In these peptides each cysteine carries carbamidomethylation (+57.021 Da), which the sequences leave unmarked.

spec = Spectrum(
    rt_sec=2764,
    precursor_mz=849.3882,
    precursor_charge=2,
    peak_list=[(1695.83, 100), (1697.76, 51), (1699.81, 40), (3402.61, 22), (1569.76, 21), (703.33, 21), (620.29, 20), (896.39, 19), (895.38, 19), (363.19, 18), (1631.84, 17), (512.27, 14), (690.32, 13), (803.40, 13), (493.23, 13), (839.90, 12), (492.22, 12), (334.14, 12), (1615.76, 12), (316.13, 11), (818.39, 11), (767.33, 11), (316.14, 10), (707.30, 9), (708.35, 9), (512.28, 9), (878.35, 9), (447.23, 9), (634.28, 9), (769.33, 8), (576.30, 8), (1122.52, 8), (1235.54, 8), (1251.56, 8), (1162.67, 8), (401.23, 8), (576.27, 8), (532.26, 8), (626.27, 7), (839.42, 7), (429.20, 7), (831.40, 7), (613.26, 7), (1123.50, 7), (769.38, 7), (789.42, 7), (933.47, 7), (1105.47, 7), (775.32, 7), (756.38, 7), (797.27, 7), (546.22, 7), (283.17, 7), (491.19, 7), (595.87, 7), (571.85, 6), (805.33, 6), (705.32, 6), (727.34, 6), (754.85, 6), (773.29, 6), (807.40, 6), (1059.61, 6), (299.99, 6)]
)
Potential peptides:
#1 VM[Oxidation]SIENIQM[Oxidation]QESEK (0.99)
Mods: oxidation on M2 and oxidation on M9
Share of listed intensity explained: 27%
Bonds covered: 9 of 13
Species: Schizosaccharomyces pombe
Marked peaks: 363.19 y3, 492.22 y4, 620.29 y5, 767.33 y6, 895.38 y7, 1122.52 y9, 1251.56 y10, 334.14 b3, 447.23 b4, 576.27 b5, 690.32 b6, 803.40 b7, 703.33 y6-CH4SO, 878.35 y7-NH3, 1105.47 y9-NH3, 316.14 b3-H2O, 896.39 y7 iso1

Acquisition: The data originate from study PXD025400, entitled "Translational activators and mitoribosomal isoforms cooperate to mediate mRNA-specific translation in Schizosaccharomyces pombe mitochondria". The sample under study is from Schizosaccharomyces pombe 927. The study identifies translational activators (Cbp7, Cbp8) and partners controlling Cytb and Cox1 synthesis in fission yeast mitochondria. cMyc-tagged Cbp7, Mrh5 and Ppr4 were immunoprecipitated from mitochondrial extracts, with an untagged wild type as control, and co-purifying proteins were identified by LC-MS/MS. Recorded for this sample: material: mitochondria; extract: anti-cMyc immunoprecipitate. Enzymatic digestion was performed using trypsin. The data come from timsTOF Pro.